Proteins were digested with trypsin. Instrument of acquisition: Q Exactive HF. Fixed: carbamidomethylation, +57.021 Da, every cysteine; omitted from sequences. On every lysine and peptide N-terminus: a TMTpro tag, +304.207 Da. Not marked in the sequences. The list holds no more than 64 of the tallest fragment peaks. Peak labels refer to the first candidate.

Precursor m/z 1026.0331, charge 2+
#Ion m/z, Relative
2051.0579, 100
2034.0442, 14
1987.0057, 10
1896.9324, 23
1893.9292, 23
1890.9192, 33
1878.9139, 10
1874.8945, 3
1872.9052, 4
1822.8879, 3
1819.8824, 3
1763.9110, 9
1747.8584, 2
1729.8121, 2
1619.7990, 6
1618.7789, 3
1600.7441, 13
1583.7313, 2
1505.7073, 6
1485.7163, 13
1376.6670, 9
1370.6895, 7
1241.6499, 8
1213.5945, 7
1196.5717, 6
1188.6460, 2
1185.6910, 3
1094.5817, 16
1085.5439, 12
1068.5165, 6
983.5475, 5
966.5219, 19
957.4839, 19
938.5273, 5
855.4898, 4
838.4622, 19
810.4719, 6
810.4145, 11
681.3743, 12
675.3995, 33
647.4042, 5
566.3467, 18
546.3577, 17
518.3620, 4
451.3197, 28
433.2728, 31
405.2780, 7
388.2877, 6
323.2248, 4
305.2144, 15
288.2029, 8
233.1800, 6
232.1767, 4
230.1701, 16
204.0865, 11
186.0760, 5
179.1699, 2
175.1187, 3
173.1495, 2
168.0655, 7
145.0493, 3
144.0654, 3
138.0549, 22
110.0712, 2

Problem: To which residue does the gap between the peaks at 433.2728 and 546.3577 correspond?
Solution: That is a gap of 113.0849, so it matches leucine or isoleucine (L/I) (residue mass 113.0841).

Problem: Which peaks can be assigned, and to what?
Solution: 451.3197 [y1]; 566.3467 [y2]; 681.3743 [y3]; 810.4145 [y4]; 957.4839 [y5]; 1085.5439 [y6]; 1213.5945 [y7]; 1376.6670 [y8]; 1505.7073 [y9]; 1618.7789 [y10]; 433.2728 [b1]; 546.3577 [b2]; 675.3995 [b3]; 838.4622 [b4]; 966.5219 [b5]; 1094.5817 [b6]; 1241.6499 [b7]; 1370.6895 [b8]; 1485.7163 [b9]; 1600.7441 [b10]; 1068.5165 [y6-NH3]; 1196.5717 [y7-NH3]; 1583.7313 [b10-NH3]; 405.2780 [a1]; 518.3620 [a2]; 647.4042 [a3]; 810.4719 [a4]; 938.5273 [a5]; 2051.0579 [parent]; 305.2144 [intact tag]

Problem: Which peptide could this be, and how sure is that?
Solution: QLEYQQFEDDK (confident)

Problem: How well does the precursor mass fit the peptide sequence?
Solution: Theoretical m/z = 1026.0325, thus error = +0.6 ppm.

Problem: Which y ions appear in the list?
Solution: y1, y2, y3, y4, y5, y6, y7, y8, y9 and y10.

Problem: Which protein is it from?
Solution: Erythrocyte membrane protein band 4.1-like 3 (Epb41l3, A6KF70), residues 79 to 89 (not unique: other genes encoding it, 1).

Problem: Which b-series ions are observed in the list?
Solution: b1, b2, b3, b4, b5, b6, b7, b8, b9 and b10.